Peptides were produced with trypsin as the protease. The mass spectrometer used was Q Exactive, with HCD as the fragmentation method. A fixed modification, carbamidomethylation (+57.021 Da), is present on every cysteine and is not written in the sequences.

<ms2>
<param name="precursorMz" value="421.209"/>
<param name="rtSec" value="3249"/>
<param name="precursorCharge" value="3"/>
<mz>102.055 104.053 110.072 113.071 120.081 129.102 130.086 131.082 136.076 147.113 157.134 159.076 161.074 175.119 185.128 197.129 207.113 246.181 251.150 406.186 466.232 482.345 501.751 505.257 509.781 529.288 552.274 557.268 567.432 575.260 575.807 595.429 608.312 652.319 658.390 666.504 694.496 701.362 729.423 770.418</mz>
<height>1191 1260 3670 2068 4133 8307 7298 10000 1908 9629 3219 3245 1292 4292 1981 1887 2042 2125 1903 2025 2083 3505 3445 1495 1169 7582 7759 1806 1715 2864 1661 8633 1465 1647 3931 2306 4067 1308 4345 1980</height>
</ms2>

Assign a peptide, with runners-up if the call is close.
SATAMRDPWAR (99%)

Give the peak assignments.
175.119 y1+
529.288 y4+
466.232 y7++
501.751 y8++
552.274 y9++
159.076 b2+
131.082 a2+
104.053 imm. M

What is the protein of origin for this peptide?
NADH dehydrogenase [ubiquinone] 1 beta subcomplex subunit 3 (NEMVEDRAFT_v1g165533, A7S298), residues 7 to 17.